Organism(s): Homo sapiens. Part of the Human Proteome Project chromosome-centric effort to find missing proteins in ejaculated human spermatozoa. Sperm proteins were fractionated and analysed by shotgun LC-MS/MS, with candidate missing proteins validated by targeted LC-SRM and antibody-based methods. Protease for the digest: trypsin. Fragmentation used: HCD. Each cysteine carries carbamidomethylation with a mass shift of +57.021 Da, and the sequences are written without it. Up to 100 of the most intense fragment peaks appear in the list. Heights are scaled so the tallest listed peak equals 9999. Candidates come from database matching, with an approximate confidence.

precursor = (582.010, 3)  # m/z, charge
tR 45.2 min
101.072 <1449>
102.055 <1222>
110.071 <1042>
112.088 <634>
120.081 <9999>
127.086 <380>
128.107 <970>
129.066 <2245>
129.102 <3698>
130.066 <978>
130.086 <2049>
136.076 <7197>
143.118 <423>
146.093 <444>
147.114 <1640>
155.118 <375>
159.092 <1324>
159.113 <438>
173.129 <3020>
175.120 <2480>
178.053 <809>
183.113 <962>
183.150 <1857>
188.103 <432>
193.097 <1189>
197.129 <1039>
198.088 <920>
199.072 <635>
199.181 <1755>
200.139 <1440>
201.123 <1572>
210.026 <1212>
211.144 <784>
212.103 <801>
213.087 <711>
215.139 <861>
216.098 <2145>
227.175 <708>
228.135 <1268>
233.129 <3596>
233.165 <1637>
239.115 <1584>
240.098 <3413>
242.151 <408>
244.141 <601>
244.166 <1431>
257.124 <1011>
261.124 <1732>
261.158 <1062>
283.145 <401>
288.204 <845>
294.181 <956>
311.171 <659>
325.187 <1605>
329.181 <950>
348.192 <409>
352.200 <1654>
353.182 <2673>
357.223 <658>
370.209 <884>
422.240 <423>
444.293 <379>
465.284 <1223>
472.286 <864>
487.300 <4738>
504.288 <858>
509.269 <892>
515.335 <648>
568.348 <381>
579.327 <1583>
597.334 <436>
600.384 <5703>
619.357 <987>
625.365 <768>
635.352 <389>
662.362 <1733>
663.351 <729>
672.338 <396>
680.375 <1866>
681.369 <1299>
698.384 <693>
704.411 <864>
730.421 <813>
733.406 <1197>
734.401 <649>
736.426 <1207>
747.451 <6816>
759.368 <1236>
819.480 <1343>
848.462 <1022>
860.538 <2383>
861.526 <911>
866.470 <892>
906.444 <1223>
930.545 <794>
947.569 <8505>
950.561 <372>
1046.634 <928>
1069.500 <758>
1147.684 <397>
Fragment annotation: 101.072 a1; 112.088 imm R-NH3; 120.081 imm F; 129.102 y1-H2O; 130.086 y1-NH3; 147.114 y1; 173.129 int. TV-CO; 183.113 int. TV-H2O; 188.103 int. NT-CO; 198.088 int. NT-H2O; 199.181 int. II-CO; 200.139 int. IN-CO; 201.123 int. TV; 216.098 int. NT; 227.175 int. II; 228.135 int. IN; 233.165 int. LF-CO; 239.115 b2-H2O; 240.098 b2-NH3; 242.151 int. QI; 244.141 int. SR; 244.166 y2; 257.124 b2; 261.158 int. LF; 311.171 int. INT-H2O; 329.181 int. INT; 348.192 int. SLF; 352.200 b3-H2O; 353.182 b3-NH3; 357.223 int. ISR; 370.209 b3; 465.284 b4-H2O; 487.300 y4; 579.327 b5-H2O; 597.334 b5; 600.384 y5; 680.375 b6-H2O; 698.384 b6; 730.421 y6-NH3; 747.451 y6; 860.538 y7; 866.470 b8-H2O; 930.545 y8-NH3; 947.569 y8; 1046.634 y9; 1147.684 y10
ID: QQIINTVSLFISRPK [confident, 99%]
Modified residues: none
Chemical formula: C79H134N22O22
Theoretical neutral mass: 1743.0043 Da
Neutral mass: 1743.008 Da
Residues the ladder does not order: I4-N5, S12-R13